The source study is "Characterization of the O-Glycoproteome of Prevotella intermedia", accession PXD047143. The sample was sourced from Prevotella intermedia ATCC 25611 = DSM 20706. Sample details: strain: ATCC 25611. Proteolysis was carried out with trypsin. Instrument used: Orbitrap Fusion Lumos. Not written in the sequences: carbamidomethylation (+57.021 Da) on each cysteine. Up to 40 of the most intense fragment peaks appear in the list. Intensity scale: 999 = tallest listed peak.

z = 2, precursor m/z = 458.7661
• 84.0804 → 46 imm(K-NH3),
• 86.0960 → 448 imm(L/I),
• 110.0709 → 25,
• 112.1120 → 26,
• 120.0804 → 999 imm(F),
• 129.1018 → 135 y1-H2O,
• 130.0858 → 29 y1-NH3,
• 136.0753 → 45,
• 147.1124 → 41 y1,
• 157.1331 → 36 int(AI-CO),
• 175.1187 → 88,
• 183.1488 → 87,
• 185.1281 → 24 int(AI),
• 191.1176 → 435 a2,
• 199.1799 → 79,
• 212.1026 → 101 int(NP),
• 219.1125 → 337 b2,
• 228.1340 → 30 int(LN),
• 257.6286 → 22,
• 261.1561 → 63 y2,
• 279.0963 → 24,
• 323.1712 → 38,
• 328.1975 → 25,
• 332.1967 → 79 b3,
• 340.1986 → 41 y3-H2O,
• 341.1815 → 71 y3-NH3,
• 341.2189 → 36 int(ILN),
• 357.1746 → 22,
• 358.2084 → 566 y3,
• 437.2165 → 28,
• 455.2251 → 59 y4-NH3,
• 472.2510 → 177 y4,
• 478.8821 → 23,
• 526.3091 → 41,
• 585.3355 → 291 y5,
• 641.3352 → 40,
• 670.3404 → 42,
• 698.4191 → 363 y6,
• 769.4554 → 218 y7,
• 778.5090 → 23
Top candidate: FAILNPNK
Reliability: high, 99%
PTMs: none; Molecular formula: C43H69N11O11; Theoretical neutral mass: 915.5178 Da; Intensity explained: 87%; Cleavages seen: 7 of 7; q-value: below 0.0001; Precursor neutral mass: 915.518 Da; Residues the ladder does not order: none